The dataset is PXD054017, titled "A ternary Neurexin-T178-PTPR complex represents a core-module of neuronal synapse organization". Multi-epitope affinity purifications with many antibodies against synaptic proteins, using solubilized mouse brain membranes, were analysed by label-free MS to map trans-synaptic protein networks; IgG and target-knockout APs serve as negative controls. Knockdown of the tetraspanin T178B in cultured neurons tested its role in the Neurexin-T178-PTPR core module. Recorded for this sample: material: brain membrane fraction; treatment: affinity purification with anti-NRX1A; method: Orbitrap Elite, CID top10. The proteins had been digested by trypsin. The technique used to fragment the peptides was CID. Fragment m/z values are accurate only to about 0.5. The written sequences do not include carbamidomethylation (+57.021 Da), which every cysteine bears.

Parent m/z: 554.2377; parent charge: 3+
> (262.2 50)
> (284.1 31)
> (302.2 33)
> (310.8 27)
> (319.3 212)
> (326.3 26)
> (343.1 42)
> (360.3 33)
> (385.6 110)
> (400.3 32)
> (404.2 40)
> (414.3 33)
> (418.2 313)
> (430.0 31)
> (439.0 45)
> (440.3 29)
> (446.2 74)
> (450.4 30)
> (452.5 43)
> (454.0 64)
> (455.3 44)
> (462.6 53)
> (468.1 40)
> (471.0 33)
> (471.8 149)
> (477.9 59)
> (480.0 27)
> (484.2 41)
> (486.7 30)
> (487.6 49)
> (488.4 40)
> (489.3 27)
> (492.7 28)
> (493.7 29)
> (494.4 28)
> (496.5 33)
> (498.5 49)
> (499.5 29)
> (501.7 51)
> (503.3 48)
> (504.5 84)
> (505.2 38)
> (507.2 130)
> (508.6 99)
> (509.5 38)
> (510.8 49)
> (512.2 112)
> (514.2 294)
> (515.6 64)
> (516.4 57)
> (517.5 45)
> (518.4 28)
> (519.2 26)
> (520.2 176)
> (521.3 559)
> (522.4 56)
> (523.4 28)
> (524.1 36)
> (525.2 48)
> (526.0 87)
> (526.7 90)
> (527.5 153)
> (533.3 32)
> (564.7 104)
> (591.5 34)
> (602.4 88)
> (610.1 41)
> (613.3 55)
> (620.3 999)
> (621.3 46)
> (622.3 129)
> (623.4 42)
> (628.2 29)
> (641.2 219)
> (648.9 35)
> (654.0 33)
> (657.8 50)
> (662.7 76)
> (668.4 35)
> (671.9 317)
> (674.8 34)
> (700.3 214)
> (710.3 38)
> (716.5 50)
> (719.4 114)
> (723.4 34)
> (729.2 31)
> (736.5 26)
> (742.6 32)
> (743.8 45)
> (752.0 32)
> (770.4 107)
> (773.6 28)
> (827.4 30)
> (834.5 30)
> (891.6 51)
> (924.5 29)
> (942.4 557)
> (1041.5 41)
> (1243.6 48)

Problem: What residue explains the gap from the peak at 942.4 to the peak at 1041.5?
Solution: Gap: 99.1 | Match: valine (V) | Residue mass: 99.1

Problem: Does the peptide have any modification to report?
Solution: No, none.

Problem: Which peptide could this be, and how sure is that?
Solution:
1. HSTEGEEGDVSDVGSR | 99%

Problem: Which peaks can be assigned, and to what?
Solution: 262.2 = y2 | 319.3 = y3 | 418.2 = y4 | 533.3 = y5 | 620.3 = y6 | 719.4 = y7 | 834.5 = y8 | 446.2 = y9++ | 510.8 = y10++ | 455.3 = b4 | 512.2 = b5 | 641.2 = b6 | 770.4 = b7 | 385.6 = b7++ | 827.4 = b8 | 942.4 = b9 | 471.8 = b9++ | 1041.5 = b10 | 521.3 = b10++ | 564.7 = b11++ | 1243.6 = b12 | 622.3 = b12++ | 671.9 = b13++ | 700.3 = b14++ | 743.8 = b15++ | 602.4 = y6-H2O | 621.3 = y6 13C